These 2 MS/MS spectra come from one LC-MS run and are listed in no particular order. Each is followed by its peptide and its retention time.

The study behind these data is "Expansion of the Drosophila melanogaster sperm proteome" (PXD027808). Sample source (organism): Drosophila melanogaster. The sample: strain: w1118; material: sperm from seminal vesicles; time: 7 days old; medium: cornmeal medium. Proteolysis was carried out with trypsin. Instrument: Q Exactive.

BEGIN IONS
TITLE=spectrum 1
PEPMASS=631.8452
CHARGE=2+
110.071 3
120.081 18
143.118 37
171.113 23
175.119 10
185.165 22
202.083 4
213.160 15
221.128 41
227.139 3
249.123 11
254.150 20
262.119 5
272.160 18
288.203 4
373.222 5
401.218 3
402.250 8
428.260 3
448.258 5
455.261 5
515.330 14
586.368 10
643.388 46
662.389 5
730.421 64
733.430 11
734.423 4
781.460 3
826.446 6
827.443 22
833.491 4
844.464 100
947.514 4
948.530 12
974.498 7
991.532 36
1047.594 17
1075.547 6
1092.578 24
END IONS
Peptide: GITFNSGALNLR (prob. 0.99)
What each peak is: 120.081 = imm. F; 143.118 = a2+; 171.113 = b2+; 175.119 = y1+; 202.083 = int. NS; 221.128 = int. TF-CO; 249.123 = int. TF; 254.150 = b3-H2O+; 262.119 = int. FN; 272.160 = b3+; 288.203 = y2+; 401.218 = b4-H2O+; 402.250 = y3+; 515.330 = y4+; 586.368 = y5+; 643.388 = y6+; 730.421 = y7+; 826.446 = y8-H2O+; 827.443 = y8-NH3+; 844.464 = y8+; 974.498 = y9-NH3+; 991.532 = y9+; 1075.547 = y10-NH3+; 1092.578 = y10+
Elution time: 65.0 minutes

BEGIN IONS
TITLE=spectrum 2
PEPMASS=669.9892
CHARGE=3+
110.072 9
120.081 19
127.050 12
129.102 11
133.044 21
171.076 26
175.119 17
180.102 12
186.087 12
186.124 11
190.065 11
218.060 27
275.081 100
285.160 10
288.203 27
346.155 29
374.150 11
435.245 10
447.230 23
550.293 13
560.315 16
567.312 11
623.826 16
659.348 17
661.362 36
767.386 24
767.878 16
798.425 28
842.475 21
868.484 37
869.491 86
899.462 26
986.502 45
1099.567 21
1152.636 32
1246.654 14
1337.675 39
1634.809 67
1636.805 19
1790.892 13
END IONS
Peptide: C(cam)GGVTSEAFLSTHTIGTNR (prob. 0.99)
What each peak is: 110.072 = imm. H; 120.081 = imm. F; 133.044 = a1+; 175.119 = y1+; 190.065 = a2+; 218.060 = b2+; 275.081 = b3+; 346.155 = a4+; 374.150 = b4+; 447.230 = y4+; 550.293 = y10++; 560.315 = y5+; 623.826 = y11++; 659.348 = y12++; 661.362 = y6+; 767.386 = y14++; 798.425 = y7+; 899.462 = y8+; 986.502 = y9+; 1246.654 = y11+; 1634.809 = y15+; 1790.892 = y17+
Elution time: 57.6 minutes